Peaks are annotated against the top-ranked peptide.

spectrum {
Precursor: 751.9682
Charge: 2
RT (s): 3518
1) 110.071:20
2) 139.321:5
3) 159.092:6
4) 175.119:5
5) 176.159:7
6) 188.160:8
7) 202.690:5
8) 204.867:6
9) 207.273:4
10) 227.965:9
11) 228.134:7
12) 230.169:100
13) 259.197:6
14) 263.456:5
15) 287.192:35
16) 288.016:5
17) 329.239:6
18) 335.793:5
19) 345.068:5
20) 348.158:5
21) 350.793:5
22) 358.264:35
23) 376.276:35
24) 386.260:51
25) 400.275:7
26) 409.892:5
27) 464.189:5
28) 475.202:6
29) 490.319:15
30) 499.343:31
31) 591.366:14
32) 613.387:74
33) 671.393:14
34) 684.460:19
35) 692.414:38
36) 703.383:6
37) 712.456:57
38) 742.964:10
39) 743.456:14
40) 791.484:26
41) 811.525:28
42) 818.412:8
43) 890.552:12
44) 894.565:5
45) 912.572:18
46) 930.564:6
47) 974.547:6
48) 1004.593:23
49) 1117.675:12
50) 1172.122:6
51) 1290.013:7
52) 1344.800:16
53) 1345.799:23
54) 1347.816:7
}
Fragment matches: 228.134 = internal IN, 230.169 = whole tag, 259.197 = a1, 287.192 = b1, 358.264 = a2, 376.276 = y1, 386.260 = b2, 490.319 = y2, 499.343 = b3, 591.366 = y3, 613.387 = b4, 684.460 = a5, 692.414 = y4, 712.456 = b5, 742.964 = parent-H2O++, 743.456 = parent-NH3++, 791.484 = y5, 811.525 = b6, 890.552 = y6, 894.565 = b7-H2O, 912.572 = b7, 1004.593 = y7, 1117.675 = y8
Putative peptide: [TMT6plex]-GVINVVTTNK[TMT6plex]
P(correct): 99%
Bonds covered: 9 of 9 | Taxon: Drosophila melanogaster | Observed mass: 1501.922 Da | Order taken from the database: none

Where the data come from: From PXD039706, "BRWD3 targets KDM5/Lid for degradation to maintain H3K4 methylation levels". The analysed material came from Drosophila melanogaster. Experimental condition: material: embryos; time: 18-24 h after egg laying; extract: anti-HA immunoprecipitation; mixed conditions: BRWD3-HA IP and Oregon-R control IP, 3 replicates each. Peptides were produced with trypsin as the protease. Tandem mass spectra were obtained on Orbitrap Fusion by means of HCD fragmentation.